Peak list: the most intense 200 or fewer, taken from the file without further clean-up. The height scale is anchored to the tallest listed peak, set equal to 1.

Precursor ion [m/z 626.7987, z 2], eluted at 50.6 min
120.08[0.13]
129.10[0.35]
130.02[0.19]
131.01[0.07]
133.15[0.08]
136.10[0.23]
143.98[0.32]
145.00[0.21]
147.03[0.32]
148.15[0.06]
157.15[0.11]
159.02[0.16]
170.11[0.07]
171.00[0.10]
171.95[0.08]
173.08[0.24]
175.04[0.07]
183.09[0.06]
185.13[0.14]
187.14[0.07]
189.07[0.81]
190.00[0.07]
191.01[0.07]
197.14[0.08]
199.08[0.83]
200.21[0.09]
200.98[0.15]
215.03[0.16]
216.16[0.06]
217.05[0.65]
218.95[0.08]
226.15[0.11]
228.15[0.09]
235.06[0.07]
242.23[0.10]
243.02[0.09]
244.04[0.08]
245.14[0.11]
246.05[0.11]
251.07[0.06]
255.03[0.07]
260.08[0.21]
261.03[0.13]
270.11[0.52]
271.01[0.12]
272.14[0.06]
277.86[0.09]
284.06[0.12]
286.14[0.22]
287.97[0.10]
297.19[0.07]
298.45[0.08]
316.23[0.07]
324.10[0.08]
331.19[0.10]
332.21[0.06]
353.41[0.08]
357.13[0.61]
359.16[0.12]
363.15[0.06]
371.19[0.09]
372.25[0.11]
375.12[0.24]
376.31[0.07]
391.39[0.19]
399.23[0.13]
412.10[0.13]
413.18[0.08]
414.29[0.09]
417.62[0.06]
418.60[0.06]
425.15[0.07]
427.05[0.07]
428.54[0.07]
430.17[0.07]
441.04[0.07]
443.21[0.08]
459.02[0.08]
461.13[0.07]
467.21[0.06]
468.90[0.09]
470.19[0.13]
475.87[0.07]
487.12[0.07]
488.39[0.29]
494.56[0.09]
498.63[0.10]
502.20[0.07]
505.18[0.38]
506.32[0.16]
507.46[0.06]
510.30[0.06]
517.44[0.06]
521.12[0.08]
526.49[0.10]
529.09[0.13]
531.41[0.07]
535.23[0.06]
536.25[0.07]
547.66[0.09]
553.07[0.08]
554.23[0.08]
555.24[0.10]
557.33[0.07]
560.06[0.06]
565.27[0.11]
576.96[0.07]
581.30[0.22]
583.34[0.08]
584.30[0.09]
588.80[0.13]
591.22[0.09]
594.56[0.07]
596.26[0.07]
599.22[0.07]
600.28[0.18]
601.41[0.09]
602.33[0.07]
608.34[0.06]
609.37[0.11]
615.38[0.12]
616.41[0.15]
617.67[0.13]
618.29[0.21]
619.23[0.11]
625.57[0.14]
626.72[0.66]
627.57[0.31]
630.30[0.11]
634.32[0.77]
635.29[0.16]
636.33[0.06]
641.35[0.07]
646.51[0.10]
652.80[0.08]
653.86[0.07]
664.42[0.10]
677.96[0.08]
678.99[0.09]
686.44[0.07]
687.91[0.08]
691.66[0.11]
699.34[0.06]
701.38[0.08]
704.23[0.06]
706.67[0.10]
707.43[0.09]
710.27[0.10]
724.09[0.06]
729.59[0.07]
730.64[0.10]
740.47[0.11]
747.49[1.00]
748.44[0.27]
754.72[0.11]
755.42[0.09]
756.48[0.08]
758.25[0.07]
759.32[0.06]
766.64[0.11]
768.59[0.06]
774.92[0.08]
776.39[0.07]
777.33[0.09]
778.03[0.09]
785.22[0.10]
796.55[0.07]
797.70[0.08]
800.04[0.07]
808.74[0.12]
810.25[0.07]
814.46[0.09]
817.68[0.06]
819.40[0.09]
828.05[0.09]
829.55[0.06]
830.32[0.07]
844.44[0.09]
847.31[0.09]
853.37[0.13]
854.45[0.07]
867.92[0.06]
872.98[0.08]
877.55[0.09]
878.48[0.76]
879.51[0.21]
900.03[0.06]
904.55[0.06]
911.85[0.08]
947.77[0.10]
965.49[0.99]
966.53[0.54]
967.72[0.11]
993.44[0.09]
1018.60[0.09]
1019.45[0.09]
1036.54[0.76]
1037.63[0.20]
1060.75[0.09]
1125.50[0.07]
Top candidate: DTASMLENMLK
Reliability: very strong, 99%
Modifications: none | Chemical formula: C51H89N13O19S2 | Theoretical neutral mass: 1251.5839 Da | Intensity explained: 39% | Cleavages seen: 9 of 10 | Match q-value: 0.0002 | Organism: Ruminiclostridium cellulolyticum | Measured neutral mass: 1251.583 Da | Residues the ladder does not order: D1-T2
Labelled peaks:
* 129.10 = y1-H2O
* 147.03 = y1
* 189.07 = a2
* 199.08 = b2-H2O
* 217.05 = b2
* 242.23 = y2-H2O
* 260.08 = a3
* 270.11 = b3-H2O
* 357.13 = b4-H2O
* 375.12 = b4
* 376.31 = b4 iso1
* 391.39 = y3
* 505.18 = y4
* 506.32 = y4 iso1
* 634.32 = y5
* 635.29 = y5 iso1
* 747.49 = y6
* 748.44 = y6 iso1
* 878.48 = y7
* 879.51 = y7 iso1
* 965.49 = y8
* 966.53 = y8 iso1
* 993.44 = b9
* 1036.54 = y9
* 1037.63 = y9 iso1

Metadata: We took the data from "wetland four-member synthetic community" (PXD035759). Sample details: organism: Ruminiclostridium cellulolyticum + Desulfovibrio vulgaris + Methanospirillum hungatei + Methanosaeta concilii; strain: H10 + Hildenborough + JF-1 + GP6; material: cells (quad-culture cell pellet); medium: modified VM medium with 10 g/L cellulose. The sample was digested using trypsin. Acquisition details: instrument LTQ Orbitrap Elite, fragmentation HCD. Fragments were measured at unit resolution, so match them within 0.5 m/z.